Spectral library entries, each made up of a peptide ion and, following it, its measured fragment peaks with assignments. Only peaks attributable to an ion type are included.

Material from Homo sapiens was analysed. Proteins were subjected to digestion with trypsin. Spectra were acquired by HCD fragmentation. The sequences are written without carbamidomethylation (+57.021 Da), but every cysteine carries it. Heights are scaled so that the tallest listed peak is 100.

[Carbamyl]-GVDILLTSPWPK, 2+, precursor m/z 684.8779
129.102 20 [y1-H2O]; 147.113 14 [y1]; 159.092 92 [immonium W]; 187.144 9 [internal LT-CO]; 199.180 8 [internal IL-CO]; 200.103 29 [b2]; 201.123 21 [internal DI-CO]; 215.103 10 [internal VD];
215.139 8 [internal LT]; 226.155 12 [y2-H2O]; 227.175 8 [internal IL]; 229.118 17 [internal DI]; 244.165 81 [y2]; 256.144 10 [internal PW-CO]; 284.139 17 [internal PW]; 315.130 100 [b3];
371.171 9 [internal SPW]; 400.218 31 [a4]; 428.213 70 [b4]; 430.243 12 [y3]; 527.296 34 [y4]; 541.297 27 [b5]; 614.327 18 [y5]; 715.378 23 [y6];
810.456 7 [y7-H2O]; 824.448 12 [b8-H2O]; 828.459 31 [y7]; 923.535 7 [y8-H2O]; 941.544 39 [y8]
Conf.: very high

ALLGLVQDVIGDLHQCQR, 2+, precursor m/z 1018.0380
157.133 20 [a2]; 171.112 10 [internal LG]; 175.118 10 [y1]; 185.128 28 [b2]; 228.134 9 [internal VQ]; 270.181 10 [internal GLV]; 284.196 30 [internal LLG]; 298.212 10 [b3];
327.238 17 [a4]; 341.217 15 [internal LVQ]; 343.160 20 [internal VQD]; 355.233 84 [b4]; 383.264 8 [internal LGLV]; 440.322 40 [a5]; 463.206 21 [y3]; 468.316 35 [b5];
539.389 8 [a6]; 567.385 14 [b6]; 591.265 26 [y4]; 726.338 10 [y12-NH3++]; 728.324 29 [y5]; 810.470 9 [b8]; 841.407 64 [y6]; 956.433 17 [y7];
996.430 8 [y8-NH3]; 1013.455 100 [y8]; 1126.539 76 [y9]; 1225.607 39 [y10]; 1340.633 55 [y11]; 1450.683 9 [y12-H2O]; 1451.669 26 [y12-NH3]; 1468.692 78 [y12];
1567.759 46 [y13]; 1737.864 20 [y15]
Conf.: very high